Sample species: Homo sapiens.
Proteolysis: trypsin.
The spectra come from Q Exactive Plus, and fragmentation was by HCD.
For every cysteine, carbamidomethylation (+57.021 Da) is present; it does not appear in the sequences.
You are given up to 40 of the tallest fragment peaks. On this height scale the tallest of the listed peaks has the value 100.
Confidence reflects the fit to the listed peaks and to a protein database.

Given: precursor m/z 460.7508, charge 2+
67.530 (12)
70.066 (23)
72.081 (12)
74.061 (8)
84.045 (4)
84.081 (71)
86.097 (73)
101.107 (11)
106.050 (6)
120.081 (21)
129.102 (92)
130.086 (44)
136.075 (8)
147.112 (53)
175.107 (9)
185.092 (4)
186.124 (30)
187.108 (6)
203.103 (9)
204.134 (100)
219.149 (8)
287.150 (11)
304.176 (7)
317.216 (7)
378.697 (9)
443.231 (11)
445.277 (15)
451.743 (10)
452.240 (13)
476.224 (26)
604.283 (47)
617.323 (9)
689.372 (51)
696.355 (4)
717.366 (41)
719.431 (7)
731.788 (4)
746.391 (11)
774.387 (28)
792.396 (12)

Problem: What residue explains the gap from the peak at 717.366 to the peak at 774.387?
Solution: Delta = 57.021; match: glycine (G) (residue mass 57.021).

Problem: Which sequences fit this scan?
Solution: FRGDAGLGK (0.99)

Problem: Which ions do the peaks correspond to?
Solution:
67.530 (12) ?
70.066 (23) ?
72.081 (12) ?
74.061 (8) ?
84.045 (4) ?
84.081 (71) imm(K-NH3)
86.097 (73) imm(L/I)
101.107 (11) imm(K)
106.050 (6) ?
120.081 (21) imm(F)
129.102 (92) y1-H2O
130.086 (44) y1-NH3
136.075 (8) ?
147.112 (53) y1
175.107 (9) ?
185.092 (4) ?
186.124 (30) y2-H2O
187.108 (6) y2-NH3
203.103 (9) ?
204.134 (100) y2
219.149 (8) ?
287.150 (11) b2-NH3
304.176 (7) b2
317.216 (7) y3
378.697 (9) ?
443.231 (11) ?
445.277 (15) y5
451.743 (10) p-H2O++
452.240 (13) p-NH3++
476.224 (26) b4
604.283 (47) b6
617.323 (9) y7
689.372 (51) a7
696.355 (4) ?
717.366 (41) b7
719.431 (7) ?
731.788 (4) ?
746.391 (11) a8
774.387 (28) b8
792.396 (12) ?

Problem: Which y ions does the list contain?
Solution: y1, y2, y3, y5 and y7.

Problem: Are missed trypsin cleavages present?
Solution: 1 altogether: after R2.